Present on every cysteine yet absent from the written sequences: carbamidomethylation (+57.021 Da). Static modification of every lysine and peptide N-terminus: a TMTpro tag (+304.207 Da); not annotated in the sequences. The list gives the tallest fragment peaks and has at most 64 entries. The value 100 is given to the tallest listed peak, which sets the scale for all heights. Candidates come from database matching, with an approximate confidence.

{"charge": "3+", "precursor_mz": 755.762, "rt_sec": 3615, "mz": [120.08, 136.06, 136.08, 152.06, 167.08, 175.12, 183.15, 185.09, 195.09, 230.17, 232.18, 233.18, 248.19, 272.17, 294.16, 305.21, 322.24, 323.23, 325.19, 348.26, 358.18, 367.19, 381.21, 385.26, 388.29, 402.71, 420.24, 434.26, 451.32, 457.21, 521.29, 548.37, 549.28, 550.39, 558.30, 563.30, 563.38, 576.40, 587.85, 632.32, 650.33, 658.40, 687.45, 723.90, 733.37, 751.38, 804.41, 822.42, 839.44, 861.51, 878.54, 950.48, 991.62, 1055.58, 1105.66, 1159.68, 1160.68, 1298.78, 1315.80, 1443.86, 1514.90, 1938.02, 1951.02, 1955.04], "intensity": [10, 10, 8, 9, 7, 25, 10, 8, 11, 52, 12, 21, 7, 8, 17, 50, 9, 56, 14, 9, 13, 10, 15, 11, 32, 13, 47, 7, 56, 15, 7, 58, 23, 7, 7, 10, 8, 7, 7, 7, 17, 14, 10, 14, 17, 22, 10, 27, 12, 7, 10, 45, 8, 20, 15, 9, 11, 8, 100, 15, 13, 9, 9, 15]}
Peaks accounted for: 305.21 is cleaved tag | 325.19 is int(PLN) | 420.24 is b1 | 451.32 is y1 | 521.29 is a2 | 548.37 is y2 | 549.28 is b2 | 632.32 is b3-H2O | 650.33 is b3 | 658.40 is y9 2+ | 687.45 is y3-NH3 | 733.37 is b4-H2O | 751.38 is b4 | 804.41 is b5-H2O | 822.42 is b5 | 861.51 is y5-NH3 | 878.54 is y5 | 950.48 is b6 | 991.62 is y6 | 1105.66 is y7 | 1298.78 is y9-NH3 | 1315.80 is y9 | 1443.86 is y10 | 1514.90 is y11
ID: DETTAQPLNLSSRPK 99%
PTMs: only the fixed ones | Monoisotopic mass: 2264.2622 Da | Intensity explained: 52% | Bonds covered: 11 of 14 | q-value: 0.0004 | Measured neutral mass: 2264.264 Da | Order not fixed by the main ion series: P7-L8, S11-R13

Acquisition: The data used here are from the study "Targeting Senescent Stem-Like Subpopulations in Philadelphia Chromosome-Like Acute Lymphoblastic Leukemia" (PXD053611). The sample was prepared from Mus musculus. Recorded for this sample: run type: fraction series; material: leukemia cells from xenograft; health: CRLF2-rearranged Ph-like B-cell acute lymphoblastic leukemia; treatment: ruxolitinib in vivo; extract: TiO2 phosphopeptide enrichment; mixed channels: ruxolitinib 0, 3, 7, 28, 56 days in two xenograft models; fraction: 19. The proteins were cleaved with trypsin. The measurements used Q Exactive HF as the mass spectrometer and HCD for fragmentation.